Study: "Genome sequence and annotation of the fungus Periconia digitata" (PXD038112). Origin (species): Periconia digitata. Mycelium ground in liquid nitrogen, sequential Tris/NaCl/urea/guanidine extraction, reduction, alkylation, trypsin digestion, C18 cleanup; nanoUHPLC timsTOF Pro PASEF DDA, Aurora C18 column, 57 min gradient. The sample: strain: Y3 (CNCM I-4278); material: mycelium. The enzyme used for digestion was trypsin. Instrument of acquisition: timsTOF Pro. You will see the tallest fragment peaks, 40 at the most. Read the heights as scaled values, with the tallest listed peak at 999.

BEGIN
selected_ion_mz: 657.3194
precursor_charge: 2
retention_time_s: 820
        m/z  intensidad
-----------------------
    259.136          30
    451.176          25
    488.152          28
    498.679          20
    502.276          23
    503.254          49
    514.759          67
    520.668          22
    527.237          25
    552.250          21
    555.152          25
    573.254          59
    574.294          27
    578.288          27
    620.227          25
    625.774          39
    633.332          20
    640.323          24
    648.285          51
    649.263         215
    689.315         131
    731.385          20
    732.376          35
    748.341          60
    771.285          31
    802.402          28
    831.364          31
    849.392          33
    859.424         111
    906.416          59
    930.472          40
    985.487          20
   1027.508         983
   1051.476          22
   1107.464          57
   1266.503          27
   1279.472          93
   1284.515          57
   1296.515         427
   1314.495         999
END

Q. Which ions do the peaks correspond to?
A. 1027.51 (y11); 689.32 (y7); 859.42 (y9); 503.25 (y5); 930.47 (y10); 259.14 (a3); 802.40 (y8); 578.29 (y12++); 574.29 (y6); 1051.48 (b12-NH3)

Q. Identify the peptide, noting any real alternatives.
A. TGQPAGLDADAAAR
Confidence: very high